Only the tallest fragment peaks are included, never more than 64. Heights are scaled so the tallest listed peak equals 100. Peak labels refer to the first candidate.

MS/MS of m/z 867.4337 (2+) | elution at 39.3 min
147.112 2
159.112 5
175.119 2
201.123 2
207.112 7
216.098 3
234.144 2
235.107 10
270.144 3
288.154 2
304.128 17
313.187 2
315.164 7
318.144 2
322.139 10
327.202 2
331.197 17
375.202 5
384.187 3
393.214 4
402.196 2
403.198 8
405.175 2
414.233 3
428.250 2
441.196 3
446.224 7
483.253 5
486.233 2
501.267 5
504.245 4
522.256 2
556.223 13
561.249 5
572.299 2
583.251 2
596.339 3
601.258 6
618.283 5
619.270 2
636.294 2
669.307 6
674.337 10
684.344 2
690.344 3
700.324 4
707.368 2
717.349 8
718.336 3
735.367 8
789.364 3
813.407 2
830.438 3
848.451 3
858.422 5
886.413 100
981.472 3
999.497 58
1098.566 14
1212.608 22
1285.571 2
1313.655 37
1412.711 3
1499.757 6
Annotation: 147.112: y1; 201.123: int. VT; 207.112: a2; 216.098: int. TN; 234.144: y2; 235.107: b2; 270.144: int. SVT-H2O; 288.154: int. SVT; 304.128: b3-H2O; 313.187: y3-H2O; 315.164: int. VTN; 322.139: b3; 327.202: int. NVI; 331.197: y3; 402.196: int. SVTN; 403.198: b4-H2O; 414.233: int. VTNV; 428.250: int. TNVI; 441.196: int. PDID; 446.224: y4; 504.245: b5-H2O; 522.256: b5; 556.223: int. PDIDD; 561.249: y5; 618.283: b6-H2O; 619.270: b6-NH3; 636.294: b6; 674.337: y6; 707.368: a7; 717.349: b7-H2O; 718.336: b7-NH3; 735.367: b7; 789.364: y7; 830.438: b8-H2O; 848.451: b8; 858.422: p-H2O²⁺; 886.413: y8; 999.497: y9; 1098.566: y10; 1212.608: y11; 1313.655: y12; 1499.757: y14
Match: YASVTNVIPDIDDPSK 0.99
Modifications: none
Formula: C76H120N18O28
Error: +0.5 ppm
Bonds covered: 14 of 15
Observed mass: 1732.853 Da
Specificity: one end was not made by the enzyme

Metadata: The sample derives from Arabidopsis thaliana. Sample conditions: material: cell suspension culture; extract: GSrhino affinity purification, on-bead digest. Protease for the digest: trypsin. What were the spectra measured on? Q Exactive.